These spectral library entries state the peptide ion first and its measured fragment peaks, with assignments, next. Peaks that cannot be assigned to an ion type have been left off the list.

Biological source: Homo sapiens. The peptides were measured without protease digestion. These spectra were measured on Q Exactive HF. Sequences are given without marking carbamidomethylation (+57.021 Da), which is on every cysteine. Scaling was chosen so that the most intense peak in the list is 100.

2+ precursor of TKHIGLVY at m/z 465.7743
72.082 95 V immonium
74.061 12 a1
84.081 8 K-17 immonium
86.097 90 L/I immonium
110.072 11 H immonium
136.076 57 Y immonium
171.113 10 int(IG)
182.082 99 y1
223.156 3 int(HI-28)
230.151 7 b2
251.151 9 int(HI)
270.181 4 int(GLV)
281.150 21 y2
349.198 5 b3-18
421.257 13 int(HIGL)
480.294 11 b4
537.315 4 b5
622.403 16 a6
650.398 45 b6
721.471 100 a7
749.467 32 b7
930.540 25 precursor
P(correct): 0.95

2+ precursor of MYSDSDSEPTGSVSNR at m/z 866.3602
136.076 4 Y immonium
175.119 2 y1
203.067 2 int(SD)
217.082 2 int(SE)
267.117 30 a2
272.088 1 int(SDS-18)
289.163 1 y2
290.098 2 int(SDS)
295.112 10 b2
376.195 11 y3
382.143 3 b3
405.126 3 int(SDSD)
475.263 4 y4
497.170 3 b4
562.297 2 y5
566.194 1 b5-18
619.317 9 y6
699.228 3 b6
720.361 8 y7
768.253 1 b7-18
799.406 1 y8-18
800.395 2 y8-17
817.418 100 y8
897.293 3 b8-18
915.300 4 b8
946.459 14 y9
1033.493 21 y10
1148.518 12 y11
1235.553 12 y12
1350.577 10 y13
1419.592 2 y14-18
1437.612 21 y14
P(correct): 0.99